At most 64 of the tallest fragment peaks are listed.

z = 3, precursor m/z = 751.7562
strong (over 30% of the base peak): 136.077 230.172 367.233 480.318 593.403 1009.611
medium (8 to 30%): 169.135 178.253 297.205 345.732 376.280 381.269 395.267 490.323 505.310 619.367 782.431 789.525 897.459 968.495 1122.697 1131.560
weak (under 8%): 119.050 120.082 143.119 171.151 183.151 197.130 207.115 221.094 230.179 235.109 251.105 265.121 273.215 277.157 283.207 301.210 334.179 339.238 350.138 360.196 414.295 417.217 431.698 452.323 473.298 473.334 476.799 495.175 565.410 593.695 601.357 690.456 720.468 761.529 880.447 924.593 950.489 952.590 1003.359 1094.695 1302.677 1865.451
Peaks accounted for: 376.280 y1 +K(+229.16) | 490.323 y2 +N | 619.367 y3 +E | 782.431 y4 +Y | 897.459 y5 +D | 968.495 y6 +A | 1131.560 y7 +Y | 367.233 b1 +(+229.16)-H | 480.318 b2 +I | 593.403 b3 +L | 297.205 b3^2 | 690.456 b4 +P | 345.732 b4^2 | 789.525 b5 +V | 395.267 b5^2 | 952.590 b6 +Y | 476.799 b6^2 | 1009.611 b7 +G | 505.310 b7^2 | 1122.697 b8 +L | 473.298 y2-NH3 | 601.357 y3-H2O | 950.489 y6-H2O | 339.238 a1 | 452.323 a2 | 565.410 a3 | 761.529 a5 | 924.593 a6 | 1094.695 a8 | 169.135 PV-CO internal | 197.130 PV internal | 207.115 YA-CO internal | 221.094 YG internal | 235.109 YA internal | 277.157 LY internal | 334.179 YGL internal | 350.138 YAD internal | 360.196 PVY internal | 417.217 PVYG internal | 136.077 imm. Y | 230.172 cleaved tag
Sequence: (+229.16)-HILPVYGLYADYENK(+229.16) (prob. 99%)
Mods: a TMT 6/10/11-plex tag on the N-terminus and a TMT 6/10/11-plex tag on K15
Calculated monoisotopic mass: 2252.2247 Da
Precursor error: +9.8 ppm
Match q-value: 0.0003
Source protein: Arylsulfotransferase (Dhaf_3734, B8FRJ0)
Protein positions: 86-100
Order not shown by the fragments: none

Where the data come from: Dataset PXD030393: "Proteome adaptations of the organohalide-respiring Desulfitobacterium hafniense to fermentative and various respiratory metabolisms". Species sampled: Desulfitobacterium hafniense DCB-2. Sample details: strain: DCB-2; material: cells; extract: OFF-Gel peptide fraction; fraction: 05. Protein digestion was performed with trypsin. Spectra were acquired by HCD fragmentation; the instrument was Orbitrap Fusion Lumos.